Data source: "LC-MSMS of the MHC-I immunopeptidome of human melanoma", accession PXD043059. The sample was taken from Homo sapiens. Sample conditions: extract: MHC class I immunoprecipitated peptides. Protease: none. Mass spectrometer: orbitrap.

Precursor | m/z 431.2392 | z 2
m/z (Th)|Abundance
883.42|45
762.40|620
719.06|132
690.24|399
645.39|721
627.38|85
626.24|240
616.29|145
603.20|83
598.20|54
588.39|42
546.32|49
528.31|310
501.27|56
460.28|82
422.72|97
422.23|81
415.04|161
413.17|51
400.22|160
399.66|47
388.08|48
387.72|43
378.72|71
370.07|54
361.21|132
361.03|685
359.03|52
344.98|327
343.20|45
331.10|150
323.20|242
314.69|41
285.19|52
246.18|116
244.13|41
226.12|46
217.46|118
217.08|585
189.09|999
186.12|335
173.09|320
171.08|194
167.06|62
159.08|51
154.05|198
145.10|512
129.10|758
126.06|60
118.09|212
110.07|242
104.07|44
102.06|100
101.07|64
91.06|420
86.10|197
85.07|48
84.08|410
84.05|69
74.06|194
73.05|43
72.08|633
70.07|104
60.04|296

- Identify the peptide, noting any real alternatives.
  SEGKVDKV (confidence 99%)

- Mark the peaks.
  118.09 = y1+; 246.18 = y2+; 361.21 = y3+; 460.28 = y4+; 645.39 = y6+; 323.20 = y6++; 387.72 = y7++; 217.08 = b2+; 501.27 = b5+; 616.29 = b6+; 343.20 = y3-H2O+; 627.38 = y6-H2O+; 314.69 = y6-NH3++; 378.72 = y7-H2O++; 60.04 = a1+; 189.09 = a2+; 422.23 = p-H2O++; 422.72 = p-NH3++; 285.19 = int. GKV; 400.22 = int. GKVD; 72.08 = immonium V; 84.05 = immonium E-H2O; 84.08 = immonium K-NH3; 102.06 = immonium E

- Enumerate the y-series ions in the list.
  y1, y2, y3, y4, y6 and y7.

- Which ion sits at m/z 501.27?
  m/z 501.27 is identified as b5+, representing the first 5 residues (SEGKV), charge 1+.

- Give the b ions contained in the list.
  b2, b5 and b6.